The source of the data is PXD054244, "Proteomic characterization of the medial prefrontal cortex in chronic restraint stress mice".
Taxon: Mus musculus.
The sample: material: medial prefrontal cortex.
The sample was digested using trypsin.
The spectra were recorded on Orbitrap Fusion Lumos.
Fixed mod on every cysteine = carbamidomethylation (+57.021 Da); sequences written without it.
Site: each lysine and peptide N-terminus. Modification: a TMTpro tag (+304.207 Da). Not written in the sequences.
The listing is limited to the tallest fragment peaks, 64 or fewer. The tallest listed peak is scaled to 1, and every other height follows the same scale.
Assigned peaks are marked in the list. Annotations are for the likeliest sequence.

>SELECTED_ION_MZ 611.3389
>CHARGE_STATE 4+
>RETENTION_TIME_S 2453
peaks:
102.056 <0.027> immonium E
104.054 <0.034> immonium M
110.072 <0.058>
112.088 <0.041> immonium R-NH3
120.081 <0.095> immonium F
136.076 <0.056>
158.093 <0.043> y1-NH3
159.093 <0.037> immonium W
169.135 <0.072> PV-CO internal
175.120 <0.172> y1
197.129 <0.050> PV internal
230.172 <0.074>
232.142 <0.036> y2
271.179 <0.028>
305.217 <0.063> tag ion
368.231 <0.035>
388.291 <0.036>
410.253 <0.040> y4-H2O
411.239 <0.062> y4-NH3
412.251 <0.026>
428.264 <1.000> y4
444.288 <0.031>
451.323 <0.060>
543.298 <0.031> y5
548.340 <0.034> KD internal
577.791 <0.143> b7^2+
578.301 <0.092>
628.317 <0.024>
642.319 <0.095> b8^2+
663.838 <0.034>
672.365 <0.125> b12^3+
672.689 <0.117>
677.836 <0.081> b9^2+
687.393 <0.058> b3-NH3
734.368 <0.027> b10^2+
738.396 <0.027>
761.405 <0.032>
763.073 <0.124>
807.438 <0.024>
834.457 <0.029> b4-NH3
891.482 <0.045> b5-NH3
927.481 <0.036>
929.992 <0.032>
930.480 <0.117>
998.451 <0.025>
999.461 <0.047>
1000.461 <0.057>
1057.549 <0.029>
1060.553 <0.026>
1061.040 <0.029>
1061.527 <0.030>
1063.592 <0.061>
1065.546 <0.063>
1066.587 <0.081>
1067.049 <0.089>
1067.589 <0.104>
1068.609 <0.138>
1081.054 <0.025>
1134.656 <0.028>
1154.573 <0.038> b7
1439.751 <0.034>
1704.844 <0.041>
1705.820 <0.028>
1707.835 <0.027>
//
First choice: RWGFGMDEALKDPVGR
Reliability: 99%
PTMs: only the fixed ones
Calculated mass: 2441.3135 Da
Share of listed intensity explained: 55%
Protein's organism: Mus musculus
Measured neutral mass: 2441.326 Da